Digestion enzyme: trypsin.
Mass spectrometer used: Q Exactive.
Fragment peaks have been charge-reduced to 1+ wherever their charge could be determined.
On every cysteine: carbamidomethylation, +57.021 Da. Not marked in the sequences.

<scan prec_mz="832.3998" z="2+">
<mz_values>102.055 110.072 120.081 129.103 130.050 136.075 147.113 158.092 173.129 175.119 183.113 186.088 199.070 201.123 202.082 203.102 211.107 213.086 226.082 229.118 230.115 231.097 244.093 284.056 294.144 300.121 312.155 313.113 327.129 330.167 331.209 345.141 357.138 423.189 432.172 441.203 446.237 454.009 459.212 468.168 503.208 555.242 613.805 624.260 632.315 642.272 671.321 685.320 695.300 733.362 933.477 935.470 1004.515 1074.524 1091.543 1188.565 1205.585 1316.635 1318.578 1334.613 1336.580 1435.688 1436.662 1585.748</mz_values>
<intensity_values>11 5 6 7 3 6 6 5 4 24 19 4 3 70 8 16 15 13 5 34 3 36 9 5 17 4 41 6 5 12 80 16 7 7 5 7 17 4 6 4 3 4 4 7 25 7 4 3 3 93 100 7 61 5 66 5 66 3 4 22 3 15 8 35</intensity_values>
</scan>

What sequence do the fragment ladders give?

From precursor m/z 832.3998 and charge 2+, the neutral mass comes to 1662.785 Da.

Reading the y ions from the C-terminus, with water plus a proton (19.018) as the start:
y1 175.119: +156.101 = R
y? 331.209: +156.090 = a gap consistent with R, or G + V
y? 446.237: +115.028 = D
y? 632.315: +186.078 = W
y? 733.362: +101.047 = T
y? 933.477: +200.115 = a gap consistent with L/I + S, or T + V
y? 1004.515: +71.038 = A
y? 1091.543: +87.028 = S
y? 1205.585: +114.042 = N
y? 1334.613: +129.028 = E
MH+ minus the last y ion: 329.18 = a gap, left open

b ladder, read from the N-terminal end, beginning with a proton (1.007):
b2 229.118: +228.111 = a gap consistent with D + L/I, or E + V, or M + P
b3 330.167: +101.049 = T
b4 459.212: +129.045 = E

What the steps support is {228.111}TENSA{200.115}TWD{156.090}R; they leave the rest open.

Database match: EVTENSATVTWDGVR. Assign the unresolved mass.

228.111 Da is EV, whose residues add up to 228.111.
200.115 Da is TV, whose residues add up to 200.116.
156.090 Da is GV, whose residues add up to 156.090.
The peptide's calculated mass is 1662.785 Da.

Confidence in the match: very high
Fragment matches: 175.119 y(1), 331.209 y(3), 446.237 y(4), 632.315 y(5), 733.362 y(6), 933.477 y(8), 1004.515 y(9), 1091.543 y(10), 1205.585 y(11), 1334.613 y(12), 1435.688 y(13), 229.118 b(2), 330.167 b(3), 459.212 b(4), 158.092 y(1)-NH3, 1074.524 y(10)-NH3, 1188.565 y(11)-NH3, 1316.635 y(12)-H2O, 211.107 b(2)-H2O, 312.155 b(3)-H2O, 441.203 b(4)-H2O, 555.242 b(5)-H2O, 642.272 b(6)-H2O, 102.055 a(1), 201.123 a(2), 202.082 int. NS, 203.102 int. TE-CO, 213.086 int. TE-H2O, 226.082 int. EN-H2O, 231.097 int. TE, 244.093 int. EN, 327.129 int. TEN-H2O, 345.141 int. TEN, 432.172 int. TENS